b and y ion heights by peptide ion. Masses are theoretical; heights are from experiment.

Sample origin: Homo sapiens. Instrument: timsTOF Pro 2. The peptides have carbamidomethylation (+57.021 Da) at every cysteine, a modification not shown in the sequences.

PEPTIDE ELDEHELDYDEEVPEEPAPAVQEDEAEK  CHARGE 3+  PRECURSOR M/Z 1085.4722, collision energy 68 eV
243.134 9 b2
276.155 13 y2
347.193 11 y3
358.161 8 b3
476.235 14 y4
487.203 6 b4
558.264 22 y10++
591.262 21 y5
624.262 23 b5
630.257 10 b10++
642.309 32 y12++
694.778 10 b11++
706.831 10 y13++
720.305 9 y6
753.305 40 b6
759.299 15 b12++
771.352 5 y14++
808.834 24 b13++
819.878 100 y15++
848.363 28 y7
857.360 6 b14++
866.389 15 b7
869.413 17 y16++
921.881 10 b15++
933.934 8 y17++
947.432 8 y8
981.416 16 b8
986.403 9 b16++
1018.469 9 y9
1034.929 8 b17++
1070.448 8 b18++
1115.521 41 y10
1137.500 3 y20++
1144.479 8 b9
1154.492 2 b20++
1186.559 7 y11
1259.506 9 b10
1283.611 36 y12
1388.549 5 b11
1412.654 9 y13
1490.130 8 b26++
1506.641 8 y26++
1517.591 15 b12
1541.697 6 y14
1616.660 39 b13
1638.749 19 y15
1737.818 6 y16
1842.755 5 b15
1971.798 6 b16

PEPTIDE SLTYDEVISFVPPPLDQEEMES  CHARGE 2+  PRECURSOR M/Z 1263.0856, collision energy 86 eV
201.123 23 b2
302.171 34 b3
366.133 28 y3
465.234 33 b4
495.176 29 y4
580.261 48 b5
624.218 25 y5
709.304 39 b6
752.277 23 y6
808.372 36 b7
867.304 27 y7
921.456 27 b8
1008.488 12 b9
1077.440 6 y9
1155.557 28 b10
1174.493 26 y10
1254.625 21 b11
1271.546 100 y11
1351.678 13 b12
1370.614 27 y12
1517.683 11 y13
1604.715 37 y14
1945.910 5 y17

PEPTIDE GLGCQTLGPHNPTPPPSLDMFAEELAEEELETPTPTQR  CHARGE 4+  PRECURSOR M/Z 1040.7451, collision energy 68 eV
303.178 26 y2
400.717 36 y7++
404.225 26 y3
501.278 37 y4
511.248 40 b10++
516.224 22 b5
521.780 45 y9++
568.269 42 b11++
602.326 34 y5
616.796 23 b12++
617.271 26 b6
667.320 29 b13++
699.378 83 y6
715.846 45 b14++
730.355 12 b7
750.862 8 y13++
764.372 48 b15++
787.377 25 b8
800.426 100 y7
856.415 41 b17++
884.429 16 b9
912.957 44 b18++
929.469 55 y8
936.447 32 y16++
970.470 36 b19++
971.966 45 y17++
1021.488 5 b10
1035.990 26 b20++
1042.553 38 y9
1109.525 23 b21++
1135.531 12 b11
1145.043 20 b22++
1171.595 23 y10
1232.584 11 b12
1274.086 63 b24++
1300.638 21 y11
1317.118 20 y23++
1330.628 22 b25++
1333.632 35 b13
1366.146 16 b26++
1414.171 33 y25++
1429.681 24 y12
1430.668 28 b27++
1430.685 45 b14
1495.189 26 b28++
1500.718 18 y13
1559.710 28 b29++
1613.802 17 y14
1616.252 23 b30++
1680.774 39 b31++
1731.297 18 b32++

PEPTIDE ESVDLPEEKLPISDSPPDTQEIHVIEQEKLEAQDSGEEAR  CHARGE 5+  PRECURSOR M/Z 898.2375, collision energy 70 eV
175.119 27 y1
217.082 30 b2
246.156 36 y2
281.135 33 y5++
316.150 24 b3
375.199 28 y3
431.177 28 b4
446.194 32 y8++
504.241 44 y4
544.261 22 b5
546.234 34 y10++
561.263 61 y5
602.776 39 y11++
641.314 23 b6
648.295 100 y6
666.823 44 y12++
731.344 38 y13++
763.322 33 y7
795.374 22 y14++
820.407 6 b15++
859.895 33 y15++
891.380 21 y8
899.399 27 b8
916.437 26 y16++
962.417 73 y9
965.971 17 y17++
1027.494 20 b9
1034.501 41 y18++
1091.043 21 y19++
1091.460 25 y10
1140.578 15 b10
1204.544 22 y11
1219.593 28 y21++
1270.117 32 y22++
1327.631 10 y23++
1332.639 17 y12
1376.157 15 y24++
1424.683 19 y25++
1437.747 29 b13
1461.682 21 y13
1552.774 16 b14
1569.229 10 y28++
1674.297 37 y30++
1718.783 19 y15
1831.867 11 y16

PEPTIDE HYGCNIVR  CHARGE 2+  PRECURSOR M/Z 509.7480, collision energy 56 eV
175.119 62 y1
274.187 84 y2
301.130 27 b2
358.151 32 b3
501.314 20 y4
518.182 40 b4
632.225 24 b5
661.345 22 y5
718.366 100 y6
745.309 22 b6
881.430 51 y7

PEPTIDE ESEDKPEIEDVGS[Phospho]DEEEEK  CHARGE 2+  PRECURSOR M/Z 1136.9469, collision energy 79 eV
217.082 76 b2
276.155 100 y2
405.198 78 y3
461.151 60 b4
534.241 65 y4
589.246 73 b5
663.283 68 y5
686.299 33 b6
778.310 64 y6
815.342 58 b7
928.426 55 b8
945.308 65 y7
1002.330 53 y8
1057.468 11 b9
1101.398 46 y9
1172.495 27 b10
1216.425 10 y10
1271.564 71 b11
1345.468 11 y11
1458.552 48 y12
1684.647 22 y14
1739.653 23 b15
1868.696 33 b16
1997.738 43 b17

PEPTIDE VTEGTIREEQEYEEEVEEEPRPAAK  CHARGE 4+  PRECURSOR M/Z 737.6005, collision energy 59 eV
201.123 14 b2
218.150 3 y2
289.187 7 y3
386.240 24 y4
387.187 13 b4
449.243 19 y8++
513.764 26 y9++
542.341 21 y5
563.299 20 y10++
601.319 8 b6
627.820 10 y11++
636.807 21 b11++
639.394 100 y6
692.341 15 y12++
756.862 26 y13++
757.420 9 b7
768.436 3 y7
838.394 16 y14++
886.463 15 b8
897.479 48 y8
902.915 22 y15++
1015.505 10 b9
1026.521 31 y9
1090.479 9 b18++
1125.590 18 y10
1254.632 16 y11
1272.607 16 b11
1365.622 3 b23++
1383.675 29 y12
1435.670 14 b12
1512.718 16 y13
1564.713 13 b13
1675.781 8 y14
1822.798 7 b15

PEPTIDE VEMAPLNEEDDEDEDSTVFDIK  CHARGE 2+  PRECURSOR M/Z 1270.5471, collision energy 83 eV
229.118 100 b2
260.197 43 y2
360.159 64 b3
375.224 64 y3
431.196 46 b4
522.292 50 y4
528.249 9 b5
621.361 39 y5
641.333 48 b6
722.408 35 y6
755.376 56 b7
809.440 59 y7
884.418 74 b8
924.467 30 y8
1013.461 43 b9
1053.510 22 y9
1168.537 38 y10
1297.579 19 y11
1372.557 41 b12
1412.606 39 y12
1527.633 48 y13
1616.627 59 b14
1656.676 8 y14
1731.654 8 b15
1785.719 31 y15
1899.761 39 y16

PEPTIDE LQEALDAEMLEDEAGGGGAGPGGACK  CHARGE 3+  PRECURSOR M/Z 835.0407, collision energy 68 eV
242.150 33 b2
295.142 28 y6++
307.143 49 y2
371.193 36 b3
378.181 24 y3
435.202 52 y4
442.230 34 b4
473.214 19 y12++
492.223 40 y5
508.733 19 y13++
555.314 23 b5
589.276 100 y6
646.298 92 y7
670.341 12 b6
717.335 51 y8
741.378 39 b7
774.356 57 y9
817.351 22 y18++
831.378 35 y10
870.420 23 b8
888.399 29 y11
917.391 21 y20++
945.421 58 y12
1001.461 22 b9
1016.458 27 y13
1114.545 17 b10
1145.500 22 y14
1260.527 12 y15
1358.614 8 b12
1389.570 17 y16
1502.654 42 y17
1615.716 10 b15
1633.694 7 y18

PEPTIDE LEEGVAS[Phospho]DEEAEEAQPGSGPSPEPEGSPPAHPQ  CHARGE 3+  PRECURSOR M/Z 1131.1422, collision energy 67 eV
243.134 40 b2
244.129 49 y2
381.188 18 y3
508.743 57 y10++
528.266 46 b5
599.304 32 b6
621.791 55 y12++
646.331 45 y6
665.307 35 y13++
713.833 15 y14++
742.344 56 y15++
790.384 28 y8
862.897 100 y18++
926.927 61 y19++
962.445 33 y20++
1010.371 13 b9
1016.480 35 y10
1026.967 53 y21++
1091.488 29 y22++
1139.414 5 b10
1145.522 26 y11
1191.528 18 y24++
1210.451 30 b11
1242.575 12 y12
1339.494 23 b12
1468.536 29 b13
1483.681 23 y15
1539.573 12 b14
1627.735 20 y17
1667.632 39 b15
1724.787 14 y18
1852.846 22 y19